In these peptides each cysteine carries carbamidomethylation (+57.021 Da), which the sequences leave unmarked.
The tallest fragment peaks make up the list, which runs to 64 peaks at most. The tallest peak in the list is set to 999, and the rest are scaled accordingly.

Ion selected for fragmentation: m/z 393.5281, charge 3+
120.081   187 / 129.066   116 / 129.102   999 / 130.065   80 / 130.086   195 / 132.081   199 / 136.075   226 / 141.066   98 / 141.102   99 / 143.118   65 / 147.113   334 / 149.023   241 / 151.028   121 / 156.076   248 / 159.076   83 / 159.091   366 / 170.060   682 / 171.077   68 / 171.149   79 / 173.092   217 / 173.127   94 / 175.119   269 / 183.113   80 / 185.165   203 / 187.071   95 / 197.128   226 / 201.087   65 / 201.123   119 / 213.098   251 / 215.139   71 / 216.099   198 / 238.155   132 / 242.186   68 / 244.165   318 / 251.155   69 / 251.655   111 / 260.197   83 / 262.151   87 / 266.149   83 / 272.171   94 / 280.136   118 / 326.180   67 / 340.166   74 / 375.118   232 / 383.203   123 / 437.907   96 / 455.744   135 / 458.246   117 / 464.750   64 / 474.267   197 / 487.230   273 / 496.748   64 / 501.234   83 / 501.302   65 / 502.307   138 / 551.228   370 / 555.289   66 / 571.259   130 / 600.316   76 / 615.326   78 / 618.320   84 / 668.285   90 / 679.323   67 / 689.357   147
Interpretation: WEALKPCM(ox)K [highly likely, 90%]
Chemical formula: C52H83N13O14S2 | Mass error: +0.1 ppm | Share of listed intensity explained: 28% | Bonds covered: 4 of 8 | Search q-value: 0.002 | Observed mass: 1177.562 Da | Order not shown by the fragments: E2-L4, P6-M8
Annotated peaks: 147.113 y1 | 551.228 y4 | 679.323 y5 | 340.166 y5++ | 496.748 y8++ | 129.102 y1-H2O | 130.086 y1-NH3 | 487.230 y4-CH4SO | 615.326 y5-CH4SO | 464.750 y8-CH4SO++ | 159.091 imm(W)

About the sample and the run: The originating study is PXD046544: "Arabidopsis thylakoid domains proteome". The analysed material came from Arabidopsis thaliana. Sample conditions: strain: Col-0; genotype: wild type; material: thylakoid stroma lamellae fraction. Enzyme: trypsin. Peptides were fragmented with HCD and the spectra were recorded on Q Exactive.